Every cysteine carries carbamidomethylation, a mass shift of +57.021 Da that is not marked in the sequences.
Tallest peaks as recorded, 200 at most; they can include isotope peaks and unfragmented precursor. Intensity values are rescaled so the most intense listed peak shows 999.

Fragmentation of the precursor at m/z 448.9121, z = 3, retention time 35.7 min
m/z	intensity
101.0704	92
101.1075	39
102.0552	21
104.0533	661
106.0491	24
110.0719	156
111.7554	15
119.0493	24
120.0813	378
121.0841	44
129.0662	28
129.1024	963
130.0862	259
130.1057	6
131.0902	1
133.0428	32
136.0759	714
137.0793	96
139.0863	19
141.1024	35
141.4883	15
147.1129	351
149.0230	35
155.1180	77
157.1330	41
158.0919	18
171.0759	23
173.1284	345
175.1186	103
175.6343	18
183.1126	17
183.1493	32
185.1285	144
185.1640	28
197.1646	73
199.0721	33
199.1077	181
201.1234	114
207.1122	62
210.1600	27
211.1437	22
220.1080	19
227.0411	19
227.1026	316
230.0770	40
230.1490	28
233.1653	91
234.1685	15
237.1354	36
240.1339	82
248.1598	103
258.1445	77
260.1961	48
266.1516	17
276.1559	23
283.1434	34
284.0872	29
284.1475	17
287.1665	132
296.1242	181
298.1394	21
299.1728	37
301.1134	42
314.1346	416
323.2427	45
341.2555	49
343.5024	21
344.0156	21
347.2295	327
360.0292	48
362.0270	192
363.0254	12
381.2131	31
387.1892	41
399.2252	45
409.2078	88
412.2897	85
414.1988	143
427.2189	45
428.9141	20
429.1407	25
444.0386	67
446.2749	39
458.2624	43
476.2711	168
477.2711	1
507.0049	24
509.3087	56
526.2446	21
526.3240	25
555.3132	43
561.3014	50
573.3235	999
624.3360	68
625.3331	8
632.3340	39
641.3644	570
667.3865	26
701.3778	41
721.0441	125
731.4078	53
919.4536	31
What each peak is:
101.11  a1
102.06  immonium E
104.05  immonium M
129.10  y1-H2O
130.09  y1-NH3
130.11  y1-H2O M+1
131.09  y1-NH3 M+1
147.11  y1
210.16  b2-H2O
211.14  b2-NH3
260.20  y2
287.17  y5^2+
296.12  int(PES-H2O)
299.17  int(LAN)
301.11  int(AND)
314.13  int(PES)
323.24  b3-H2O
341.26  b3
347.23  y3
412.29  b4
414.20  int(LAND)
427.22  int(PESL)
458.26  y4-H2O
476.27  y4
477.27  y4 M+1
509.31  b5-NH3
555.31  y5-H2O
573.32  y5
624.34  b6-NH3
641.36  b6
Peptide candidates: {"KVLANDMPESLK": "very strong, 99%"}
PTMs: none | Elemental formula: C58H101N15O19S | Calculated mass: 1343.7119 Da | Protein: Glucose-6-phosphate isomerase (pgi, A0A0B7H033) | Observed mass: 1343.714 Da

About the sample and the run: Recorded for this sample: material: cell pellet. Cleavage enzyme: trypsin. The mass spectrometer used for acquisition was Q Exactive.